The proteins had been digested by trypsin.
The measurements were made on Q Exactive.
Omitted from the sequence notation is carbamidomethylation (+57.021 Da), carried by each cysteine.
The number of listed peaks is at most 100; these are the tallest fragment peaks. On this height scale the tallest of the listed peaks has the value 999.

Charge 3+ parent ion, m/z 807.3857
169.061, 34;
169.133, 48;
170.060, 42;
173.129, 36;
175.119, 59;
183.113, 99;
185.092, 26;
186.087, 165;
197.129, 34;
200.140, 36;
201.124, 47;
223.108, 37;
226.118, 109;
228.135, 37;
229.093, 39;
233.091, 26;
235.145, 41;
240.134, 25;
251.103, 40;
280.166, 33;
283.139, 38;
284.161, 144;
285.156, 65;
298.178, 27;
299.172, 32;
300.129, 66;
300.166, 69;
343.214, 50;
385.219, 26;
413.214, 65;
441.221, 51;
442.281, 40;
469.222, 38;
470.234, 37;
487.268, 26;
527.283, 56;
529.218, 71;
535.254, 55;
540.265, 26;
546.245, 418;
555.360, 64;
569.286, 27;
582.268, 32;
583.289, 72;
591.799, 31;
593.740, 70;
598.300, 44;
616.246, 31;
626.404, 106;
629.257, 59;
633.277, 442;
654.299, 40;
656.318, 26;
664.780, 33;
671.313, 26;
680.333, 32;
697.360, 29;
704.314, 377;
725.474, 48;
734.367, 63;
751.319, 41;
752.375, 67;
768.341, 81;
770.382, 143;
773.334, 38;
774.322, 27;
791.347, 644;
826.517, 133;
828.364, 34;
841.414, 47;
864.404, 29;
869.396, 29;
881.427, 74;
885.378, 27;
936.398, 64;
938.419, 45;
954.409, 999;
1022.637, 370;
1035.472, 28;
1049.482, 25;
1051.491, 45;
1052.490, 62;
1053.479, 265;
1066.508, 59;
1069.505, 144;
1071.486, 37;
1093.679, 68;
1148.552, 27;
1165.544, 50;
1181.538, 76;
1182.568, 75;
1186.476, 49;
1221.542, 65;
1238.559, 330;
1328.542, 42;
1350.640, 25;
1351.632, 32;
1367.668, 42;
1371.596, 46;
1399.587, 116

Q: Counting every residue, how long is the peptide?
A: Its length is 22 residues.

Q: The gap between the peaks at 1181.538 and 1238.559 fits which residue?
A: The difference is 57.021, which corresponds to glycine (G), residue mass 57.021.

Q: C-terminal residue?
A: That is arginine (R).

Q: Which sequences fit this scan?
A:
#1 VTTPQGWANNIGQVYSASPNCR | 99%

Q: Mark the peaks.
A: 173.129 = a2; 175.119 = y1; 183.113 = b2-18; 185.092 = int SP; 186.087 = int QG; 200.140 = int NI-28; 201.124 = b2; 223.108 = int YS-28; 226.118 = int PQ; 228.135 = int NI; 229.093 = int NN; 233.091 = int YS-18; 251.103 = int YS; 283.139 = int PQG; 284.161 = b3-18; 285.156 = int NIG; 299.172 = int IGQ; 300.129 = int ANN; 413.214 = int ANNI; 469.222 = int PQGW; 527.283 = b5; 529.218 = y4-17; 546.245 = y4; 582.268 = y10-18^2; 616.246 = y5-17; 633.277 = y5; 654.299 = int PQGWAN; 704.314 = y6; 752.375 = b7-18; 770.382 = b7; 773.334 = y7-18; 774.322 = y7-17; 791.347 = y7; 841.414 = b8; 936.398 = y8-18; 954.409 = y8; 1035.472 = y9-18; 1051.491 = b10-18; 1053.479 = y9; 1069.505 = b10; 1181.538 = y10; 1221.542 = y11-17; 1238.559 = y11; 1350.640 = b13-17; 1351.632 = y12; 1367.668 = b13